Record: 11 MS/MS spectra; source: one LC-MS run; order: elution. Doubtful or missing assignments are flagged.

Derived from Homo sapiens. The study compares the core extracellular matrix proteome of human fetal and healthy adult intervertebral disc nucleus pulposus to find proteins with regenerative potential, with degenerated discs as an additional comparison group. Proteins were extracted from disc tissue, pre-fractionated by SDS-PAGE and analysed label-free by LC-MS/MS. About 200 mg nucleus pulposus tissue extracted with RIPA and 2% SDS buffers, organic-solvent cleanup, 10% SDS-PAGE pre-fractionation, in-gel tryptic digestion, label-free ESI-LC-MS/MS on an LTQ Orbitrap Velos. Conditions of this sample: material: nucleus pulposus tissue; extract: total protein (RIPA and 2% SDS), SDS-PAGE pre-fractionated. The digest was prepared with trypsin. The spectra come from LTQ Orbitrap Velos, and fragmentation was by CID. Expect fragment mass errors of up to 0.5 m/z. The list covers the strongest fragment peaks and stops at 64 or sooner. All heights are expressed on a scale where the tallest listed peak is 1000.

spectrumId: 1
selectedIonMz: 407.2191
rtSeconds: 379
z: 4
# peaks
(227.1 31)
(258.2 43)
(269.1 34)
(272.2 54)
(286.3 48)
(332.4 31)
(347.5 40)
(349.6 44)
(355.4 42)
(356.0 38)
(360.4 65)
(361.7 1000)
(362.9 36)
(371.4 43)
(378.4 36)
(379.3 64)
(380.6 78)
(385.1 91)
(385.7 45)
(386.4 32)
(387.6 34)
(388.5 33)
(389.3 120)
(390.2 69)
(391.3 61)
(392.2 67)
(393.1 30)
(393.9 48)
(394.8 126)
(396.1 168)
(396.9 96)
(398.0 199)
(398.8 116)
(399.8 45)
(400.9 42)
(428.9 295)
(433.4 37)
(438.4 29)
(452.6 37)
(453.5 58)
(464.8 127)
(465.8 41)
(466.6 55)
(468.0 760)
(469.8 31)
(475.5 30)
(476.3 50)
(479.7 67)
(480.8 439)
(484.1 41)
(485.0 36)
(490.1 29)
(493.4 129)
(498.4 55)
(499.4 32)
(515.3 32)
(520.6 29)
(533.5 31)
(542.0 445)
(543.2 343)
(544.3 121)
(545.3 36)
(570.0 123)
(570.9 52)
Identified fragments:
b4 543.2
b6++ 385.1
b4 iso1 544.3
Suggested sequence: (+57.02)-TLRDLLREQHC(+57.02)K (prob. 65%) or TLRDLLREQH(+57.02)C(+57.02)K (prob. 10%) or TLRD(+57.02)LLREQHC(+57.02)K (prob. 5%)
The site of the modification is ambiguous.

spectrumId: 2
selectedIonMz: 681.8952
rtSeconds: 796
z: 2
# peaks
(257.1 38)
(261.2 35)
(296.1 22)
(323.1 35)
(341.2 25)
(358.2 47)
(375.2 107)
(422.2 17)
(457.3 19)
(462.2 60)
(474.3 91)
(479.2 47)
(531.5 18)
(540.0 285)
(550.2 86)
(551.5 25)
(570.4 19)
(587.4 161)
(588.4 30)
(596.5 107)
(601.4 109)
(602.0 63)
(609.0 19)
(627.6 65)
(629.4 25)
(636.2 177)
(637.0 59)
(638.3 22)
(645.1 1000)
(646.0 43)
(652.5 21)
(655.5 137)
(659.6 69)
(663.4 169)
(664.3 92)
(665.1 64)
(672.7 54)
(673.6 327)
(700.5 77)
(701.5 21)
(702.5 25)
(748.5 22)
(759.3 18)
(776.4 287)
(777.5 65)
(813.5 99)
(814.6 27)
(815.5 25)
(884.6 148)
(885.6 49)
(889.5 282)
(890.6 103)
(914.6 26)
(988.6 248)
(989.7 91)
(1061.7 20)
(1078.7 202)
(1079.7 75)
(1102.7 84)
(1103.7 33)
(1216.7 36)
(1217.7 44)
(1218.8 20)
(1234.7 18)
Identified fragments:
y2 261.2
y3 375.2
y5 601.4
y6 748.5
b3 341.2
b8 988.6
b9 1102.7
b10 1216.7
y3-NH3 358.2
b3-H2O 323.1
a5 587.4
b8 iso1 989.7
b9 iso1 1103.7
Suggested sequence: ARIHHFIINNK (prob. 30%)

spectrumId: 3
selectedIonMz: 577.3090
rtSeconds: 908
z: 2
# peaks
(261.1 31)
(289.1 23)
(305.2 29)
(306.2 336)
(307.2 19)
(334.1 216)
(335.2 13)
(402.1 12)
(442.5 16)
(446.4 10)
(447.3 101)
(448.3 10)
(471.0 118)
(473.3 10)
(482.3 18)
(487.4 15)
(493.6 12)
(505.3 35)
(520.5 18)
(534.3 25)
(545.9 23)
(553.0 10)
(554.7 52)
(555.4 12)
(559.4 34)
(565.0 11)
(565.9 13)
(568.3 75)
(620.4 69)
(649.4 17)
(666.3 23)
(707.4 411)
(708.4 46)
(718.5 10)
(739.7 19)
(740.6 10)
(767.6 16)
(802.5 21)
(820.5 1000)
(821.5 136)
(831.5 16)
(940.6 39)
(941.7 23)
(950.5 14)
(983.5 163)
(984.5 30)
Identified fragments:
y3 305.2
y5 505.3
y6 620.4
y7 707.4
y8 820.5
y9 983.5
b2 334.1
b3 447.3
b4 534.3
b5 649.4
y8-H2O 802.5
a2 306.2
precursor-H2O++ 568.3
b3 iso1 448.3
y8 iso1 821.5
y9 iso1 984.5
Suggested sequence: (+57.02)-IYLSDSLTGK (prob. 60%)

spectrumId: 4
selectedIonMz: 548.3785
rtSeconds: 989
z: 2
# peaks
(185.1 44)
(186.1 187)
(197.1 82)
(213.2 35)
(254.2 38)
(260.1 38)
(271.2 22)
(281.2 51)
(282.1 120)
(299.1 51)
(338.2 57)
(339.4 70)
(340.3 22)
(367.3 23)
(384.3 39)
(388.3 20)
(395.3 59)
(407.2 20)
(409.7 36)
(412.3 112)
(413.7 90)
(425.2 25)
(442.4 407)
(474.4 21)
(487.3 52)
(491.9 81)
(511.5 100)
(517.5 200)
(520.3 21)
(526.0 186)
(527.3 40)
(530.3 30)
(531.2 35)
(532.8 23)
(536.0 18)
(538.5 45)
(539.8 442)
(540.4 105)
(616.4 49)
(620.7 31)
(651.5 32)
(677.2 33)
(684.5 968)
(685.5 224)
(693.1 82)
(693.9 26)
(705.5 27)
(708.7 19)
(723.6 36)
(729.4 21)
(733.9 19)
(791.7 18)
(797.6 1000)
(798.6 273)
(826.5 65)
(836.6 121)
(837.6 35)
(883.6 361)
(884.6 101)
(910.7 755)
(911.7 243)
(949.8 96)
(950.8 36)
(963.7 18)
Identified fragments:
y2 260.1
y4 474.4
y6 684.5
y7 797.6
y8 910.7
b1 186.1
b2 299.1
b3 412.3
b6 723.6
b7 836.6
b8 949.8
b2-H2O 281.2
b2-NH3 282.1
b3-NH3 395.3
b6-H2O 705.5
a2 271.2
a3 384.3
precursor-H2O++ 539.8
y6 iso1 685.5
y7 iso1 798.6
b7 iso1 837.6
y8 iso1 911.7
b8 iso1 950.8
Suggested sequence: (+57.02)-KLIPITIIK (prob. 90%)
Precursor error: -0.2 ppm

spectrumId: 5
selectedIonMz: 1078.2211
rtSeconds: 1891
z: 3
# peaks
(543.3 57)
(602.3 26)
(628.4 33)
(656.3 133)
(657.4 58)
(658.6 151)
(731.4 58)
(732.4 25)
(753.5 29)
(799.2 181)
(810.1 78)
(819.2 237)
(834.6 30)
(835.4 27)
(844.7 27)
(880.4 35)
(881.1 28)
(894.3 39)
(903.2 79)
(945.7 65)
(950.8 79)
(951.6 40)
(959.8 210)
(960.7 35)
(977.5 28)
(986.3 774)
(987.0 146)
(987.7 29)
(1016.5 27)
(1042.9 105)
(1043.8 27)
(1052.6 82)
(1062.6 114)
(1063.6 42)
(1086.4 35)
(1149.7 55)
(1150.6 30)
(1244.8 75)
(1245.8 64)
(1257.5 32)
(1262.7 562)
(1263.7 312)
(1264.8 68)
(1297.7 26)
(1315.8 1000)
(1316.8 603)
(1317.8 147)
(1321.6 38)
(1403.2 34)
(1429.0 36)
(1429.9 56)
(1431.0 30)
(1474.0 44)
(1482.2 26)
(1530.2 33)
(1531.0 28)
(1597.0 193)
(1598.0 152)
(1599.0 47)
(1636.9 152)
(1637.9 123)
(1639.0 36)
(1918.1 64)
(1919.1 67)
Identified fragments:
y5 602.3
y6 731.4
y7 844.7
y8 945.7
y9 1016.5
y12 1315.8
y12++ 658.6
y13 1429.0
y15 1597.0
y15++ 799.2
y16++ 880.4
y18++ 986.3
y20++ 1086.4
b9 1062.6
b10 1149.7
b11 1262.7
b14 1636.9
b14++ 819.2
b16++ 903.2
b17 1918.1
b17++ 959.8
y12-H2O 1297.7
b11-H2O 1244.8
y19++ or b19-H2O++ 1042.9
y6 iso1 732.4
b9 iso1 1063.6
b10 iso1 1150.6
b11 iso1 1263.7
y12 iso1 1316.8
y15 iso1 1598.0
b14 iso1 1637.9
b17 iso1 1919.1
Suggested sequence: (+57.02)-VNSAYQDKVSLPNYPAIPSDATLEVQSLR (prob. 60%)

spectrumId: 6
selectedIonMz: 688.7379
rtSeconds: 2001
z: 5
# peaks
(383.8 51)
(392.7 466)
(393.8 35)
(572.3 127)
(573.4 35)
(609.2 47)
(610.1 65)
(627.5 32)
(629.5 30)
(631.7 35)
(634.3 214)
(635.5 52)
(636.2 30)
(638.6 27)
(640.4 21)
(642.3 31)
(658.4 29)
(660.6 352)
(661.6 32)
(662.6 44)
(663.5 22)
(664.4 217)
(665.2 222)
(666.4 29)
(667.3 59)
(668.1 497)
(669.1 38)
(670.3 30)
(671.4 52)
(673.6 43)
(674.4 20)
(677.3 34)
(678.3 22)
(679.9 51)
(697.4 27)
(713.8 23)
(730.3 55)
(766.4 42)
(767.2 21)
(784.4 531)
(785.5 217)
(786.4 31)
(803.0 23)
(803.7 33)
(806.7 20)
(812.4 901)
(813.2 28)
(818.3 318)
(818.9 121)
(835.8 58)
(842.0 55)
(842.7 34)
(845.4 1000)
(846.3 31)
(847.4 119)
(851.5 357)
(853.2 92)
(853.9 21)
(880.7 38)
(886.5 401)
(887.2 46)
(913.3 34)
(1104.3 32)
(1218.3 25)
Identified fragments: no ion series assigned
Suggested sequence: none found

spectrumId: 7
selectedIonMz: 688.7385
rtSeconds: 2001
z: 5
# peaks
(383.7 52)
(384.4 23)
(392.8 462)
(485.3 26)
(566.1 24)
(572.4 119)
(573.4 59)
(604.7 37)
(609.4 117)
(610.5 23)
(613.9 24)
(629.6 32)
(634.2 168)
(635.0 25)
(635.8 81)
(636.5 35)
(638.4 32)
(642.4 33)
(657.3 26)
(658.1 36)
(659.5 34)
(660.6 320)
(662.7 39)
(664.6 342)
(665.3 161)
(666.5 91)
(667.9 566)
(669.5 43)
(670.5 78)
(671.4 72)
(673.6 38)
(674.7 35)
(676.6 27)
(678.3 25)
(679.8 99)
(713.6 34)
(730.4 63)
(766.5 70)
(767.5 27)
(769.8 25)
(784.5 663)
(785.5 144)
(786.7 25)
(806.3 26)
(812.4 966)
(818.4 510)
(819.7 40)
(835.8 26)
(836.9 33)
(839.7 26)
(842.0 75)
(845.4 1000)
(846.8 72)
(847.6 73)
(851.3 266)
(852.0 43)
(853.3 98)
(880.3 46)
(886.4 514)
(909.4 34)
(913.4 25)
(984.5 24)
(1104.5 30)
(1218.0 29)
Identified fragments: no ion series assigned
Suggested sequence: none found

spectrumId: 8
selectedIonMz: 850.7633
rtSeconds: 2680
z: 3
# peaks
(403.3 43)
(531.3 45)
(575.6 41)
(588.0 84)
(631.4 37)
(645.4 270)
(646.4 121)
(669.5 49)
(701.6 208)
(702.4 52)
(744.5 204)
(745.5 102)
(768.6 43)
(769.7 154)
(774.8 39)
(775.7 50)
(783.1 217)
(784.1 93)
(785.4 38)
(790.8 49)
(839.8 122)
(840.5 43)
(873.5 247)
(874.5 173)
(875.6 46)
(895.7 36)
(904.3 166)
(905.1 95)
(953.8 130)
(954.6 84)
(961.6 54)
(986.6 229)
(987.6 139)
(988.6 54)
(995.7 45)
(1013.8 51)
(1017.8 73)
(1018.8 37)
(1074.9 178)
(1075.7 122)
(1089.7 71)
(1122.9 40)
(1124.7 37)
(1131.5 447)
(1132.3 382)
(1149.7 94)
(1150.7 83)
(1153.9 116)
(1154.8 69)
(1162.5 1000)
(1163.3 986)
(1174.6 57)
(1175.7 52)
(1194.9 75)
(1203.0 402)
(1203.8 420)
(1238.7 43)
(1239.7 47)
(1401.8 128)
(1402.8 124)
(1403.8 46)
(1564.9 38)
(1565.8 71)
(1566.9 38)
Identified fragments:
y3 403.3
y4 531.3
y5 645.4
y6 744.5
y7 873.5
y8 986.6
y9 1149.7
y9++ 575.6
y19++ 1162.5
b9 995.7
b10 1124.7
b11 1238.7
b12 1401.8
b12++ 701.6
b13 1564.9
b13++ 783.1
b14++ 839.8
b15++ 904.3
b16++ 953.8
b18++ 1074.9
b19++ 1131.5
b20++ 1203.0
y5 iso1 646.4
y6 iso1 745.5
y7 iso1 874.5
y8 iso1 987.6
y9 iso1 1150.7
b12 iso1 1402.8
Suggested sequence: NIPTVNENLENYYLEVNQLE(+14.02)K (prob. 90%)
Precursor error: +1.2 ppm

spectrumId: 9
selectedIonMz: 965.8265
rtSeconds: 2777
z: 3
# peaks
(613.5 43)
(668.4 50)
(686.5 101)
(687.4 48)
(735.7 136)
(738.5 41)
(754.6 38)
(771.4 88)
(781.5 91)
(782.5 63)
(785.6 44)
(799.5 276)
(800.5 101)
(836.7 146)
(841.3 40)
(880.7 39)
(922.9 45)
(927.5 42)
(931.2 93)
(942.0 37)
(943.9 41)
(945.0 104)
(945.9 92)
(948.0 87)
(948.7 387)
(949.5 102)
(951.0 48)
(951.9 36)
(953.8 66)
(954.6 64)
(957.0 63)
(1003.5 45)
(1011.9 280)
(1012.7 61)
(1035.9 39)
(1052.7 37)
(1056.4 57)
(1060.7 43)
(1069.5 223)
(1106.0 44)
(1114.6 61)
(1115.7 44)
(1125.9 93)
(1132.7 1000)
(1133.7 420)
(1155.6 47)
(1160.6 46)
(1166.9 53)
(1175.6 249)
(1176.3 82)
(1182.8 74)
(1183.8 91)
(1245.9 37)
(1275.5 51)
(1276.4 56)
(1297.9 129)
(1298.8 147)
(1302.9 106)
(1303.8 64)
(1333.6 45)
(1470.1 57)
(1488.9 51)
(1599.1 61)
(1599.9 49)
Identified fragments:
y6 686.5
y7 785.6
y10 1182.8
y11 1297.9
y18++ 1011.9
y20++ 1125.9
y21++ 1175.6
y23++ 1275.5
b10 1114.6
b15 1599.1
y6 iso1 687.4
b10 iso1 1115.7
b15 iso1 1599.9
Suggested sequence: AFQTVVLDPE(+14.02)GDAQIDPNWVVLNQGR (prob. 35%)

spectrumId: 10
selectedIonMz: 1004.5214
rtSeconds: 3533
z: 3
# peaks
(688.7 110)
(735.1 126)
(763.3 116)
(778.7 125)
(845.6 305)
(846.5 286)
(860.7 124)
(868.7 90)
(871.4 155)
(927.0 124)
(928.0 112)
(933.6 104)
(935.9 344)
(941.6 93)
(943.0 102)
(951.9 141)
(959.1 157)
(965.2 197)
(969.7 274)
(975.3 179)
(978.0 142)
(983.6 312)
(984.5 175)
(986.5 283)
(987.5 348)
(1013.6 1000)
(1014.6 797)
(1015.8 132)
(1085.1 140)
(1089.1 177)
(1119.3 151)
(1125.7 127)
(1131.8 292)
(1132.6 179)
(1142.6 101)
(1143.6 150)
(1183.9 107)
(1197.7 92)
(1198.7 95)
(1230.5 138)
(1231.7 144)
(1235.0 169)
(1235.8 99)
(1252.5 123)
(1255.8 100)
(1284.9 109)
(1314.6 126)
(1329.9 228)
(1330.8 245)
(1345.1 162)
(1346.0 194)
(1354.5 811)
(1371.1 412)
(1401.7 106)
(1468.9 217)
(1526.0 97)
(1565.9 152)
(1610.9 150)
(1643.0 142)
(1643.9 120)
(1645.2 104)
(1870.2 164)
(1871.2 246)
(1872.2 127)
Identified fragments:
y8 845.6
y10 1013.6
y11 1142.6
y12 1255.8
y14 1468.9
y14++ 735.1
b10 1131.8
b12 1329.9
b15 1643.0
b17 1870.2
b17++ 935.9
b23++ 1235.0
b26++ 1371.1
y11-NH3 1125.7
y10 iso1 1014.6
b10 iso1 1132.6
b15 iso1 1643.9
Suggested sequence: (+57.02)-FTPSEQVEGVVVTLVNLEPAPGFSANPR (prob. 35%)

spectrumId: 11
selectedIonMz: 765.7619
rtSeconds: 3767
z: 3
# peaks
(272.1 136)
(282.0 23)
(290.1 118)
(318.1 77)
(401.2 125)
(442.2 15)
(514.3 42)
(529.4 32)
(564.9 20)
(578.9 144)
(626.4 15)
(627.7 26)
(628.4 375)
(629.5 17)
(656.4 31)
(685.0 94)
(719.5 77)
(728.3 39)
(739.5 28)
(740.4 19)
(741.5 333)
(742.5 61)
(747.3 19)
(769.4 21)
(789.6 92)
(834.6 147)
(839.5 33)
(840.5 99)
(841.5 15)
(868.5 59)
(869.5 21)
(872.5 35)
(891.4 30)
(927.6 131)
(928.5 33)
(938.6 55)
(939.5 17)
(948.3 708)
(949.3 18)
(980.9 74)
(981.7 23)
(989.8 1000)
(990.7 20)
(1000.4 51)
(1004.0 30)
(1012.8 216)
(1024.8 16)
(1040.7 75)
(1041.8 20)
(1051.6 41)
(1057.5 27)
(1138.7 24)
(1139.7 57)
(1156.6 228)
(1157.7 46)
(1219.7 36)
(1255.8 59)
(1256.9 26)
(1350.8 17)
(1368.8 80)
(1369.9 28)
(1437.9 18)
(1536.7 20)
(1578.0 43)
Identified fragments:
y2 272.1
y3 401.2
y4 514.3
y5 628.4
y6 741.5
y7 840.5
y8 927.6
y9 1040.7
y10 1139.7
y18++ 989.8
b2 318.1
b7 872.5
b8 1000.4
b9 1057.5
b10 1156.6
b10++ 578.9
b11 1255.8
b12 1368.8
b12++ 685.0
b13++ 728.3
b15++ 834.6
b17++ 948.3
b18++ 1012.8
b10-H2O 1138.7
b13-H2O++ 719.5
a2 290.1
y5 iso1 629.5
y7 iso1 841.5
y8 iso1 928.5
y9 iso1 1041.8
b10 iso1 1157.7
b11 iso1 1256.9
b12 iso1 1369.9
Suggested sequence: (+57.02)-FLPSEQIQGVVISVINLEPR (prob. 65%)